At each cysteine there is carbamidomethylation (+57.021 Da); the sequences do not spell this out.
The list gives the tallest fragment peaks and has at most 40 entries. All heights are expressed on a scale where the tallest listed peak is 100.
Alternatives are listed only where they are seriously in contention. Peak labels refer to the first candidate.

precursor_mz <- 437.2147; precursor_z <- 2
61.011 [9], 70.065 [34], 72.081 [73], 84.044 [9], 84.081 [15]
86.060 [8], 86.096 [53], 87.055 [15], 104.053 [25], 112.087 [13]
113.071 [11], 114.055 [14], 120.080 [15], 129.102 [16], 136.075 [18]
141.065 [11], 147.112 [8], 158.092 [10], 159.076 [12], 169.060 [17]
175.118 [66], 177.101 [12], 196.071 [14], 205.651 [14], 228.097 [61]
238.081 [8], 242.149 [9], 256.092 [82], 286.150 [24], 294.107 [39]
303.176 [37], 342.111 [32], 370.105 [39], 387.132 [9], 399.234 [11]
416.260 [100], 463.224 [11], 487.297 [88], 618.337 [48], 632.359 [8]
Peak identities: 175.118 = y1; 303.176 = y2; 416.260 = y3; 487.297 = y4; 618.337 = y5; 256.092 = b2; 387.132 = b3; 158.092 = y1-NH3; 286.150 = y2-NH3; 399.234 = y3-NH3; 238.081 = b2-H2O; 370.105 = b3-NH3; 114.055 = a1; 228.097 = a2; 242.149 = internal LQ; 84.044 = imm. Q-NH3; 86.096 = imm. L/I; 87.055 = imm. N; 104.053 = imm. M; 112.087 = imm. R-NH3
Peptide call: [Delta:H(2)C(2)]-DNMALQR
Match probability: 85%
Other possibilities: none
Calculated mass: 872.4174 Da
Mass error: -3.0 ppm
Explained intensity: 66%
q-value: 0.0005
Source protein: Stress-70 protein, mitochondrial (Hspa9, P38647)
Position in protein: 301-307
Species: Mus musculus
Measured neutral mass: 872.415 Da

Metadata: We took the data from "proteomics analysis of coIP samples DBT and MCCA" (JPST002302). This sample is of Mus musculus origin. Proteins were cut into peptides with trypsin. Setup: Q Exactive, HCD.